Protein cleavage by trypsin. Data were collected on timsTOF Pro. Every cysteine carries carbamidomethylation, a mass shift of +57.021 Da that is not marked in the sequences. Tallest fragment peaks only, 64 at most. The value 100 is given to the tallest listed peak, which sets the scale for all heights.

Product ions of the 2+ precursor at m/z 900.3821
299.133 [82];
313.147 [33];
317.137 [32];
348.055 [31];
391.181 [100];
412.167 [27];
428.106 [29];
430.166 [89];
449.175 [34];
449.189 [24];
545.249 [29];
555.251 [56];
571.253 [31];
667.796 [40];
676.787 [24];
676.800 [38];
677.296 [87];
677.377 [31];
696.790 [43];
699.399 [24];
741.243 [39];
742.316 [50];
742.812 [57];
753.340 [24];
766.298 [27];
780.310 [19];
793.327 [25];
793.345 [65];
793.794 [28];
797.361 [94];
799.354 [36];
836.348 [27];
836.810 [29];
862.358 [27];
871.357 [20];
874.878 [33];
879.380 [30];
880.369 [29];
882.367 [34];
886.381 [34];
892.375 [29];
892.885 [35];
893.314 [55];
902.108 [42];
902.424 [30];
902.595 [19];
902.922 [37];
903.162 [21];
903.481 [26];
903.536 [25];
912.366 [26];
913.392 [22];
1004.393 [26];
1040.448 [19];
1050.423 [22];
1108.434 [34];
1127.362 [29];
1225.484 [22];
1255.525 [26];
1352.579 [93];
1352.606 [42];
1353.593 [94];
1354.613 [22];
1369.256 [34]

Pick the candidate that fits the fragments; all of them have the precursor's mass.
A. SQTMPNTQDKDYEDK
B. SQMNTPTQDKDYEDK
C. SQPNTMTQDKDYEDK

A

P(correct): 98%
Peak labels:
391.181	y3+
797.361	y6+
1040.448	y8+
571.253	y9++
1255.525	y10+
1352.606	y11+
676.800	y11++
742.316	y12++
667.796	y11-H2O++
299.133	b3-H2O+
871.357	b8-NH3+
696.790	b12-NH3++
313.147	int PNT
742.812	y12++ isotope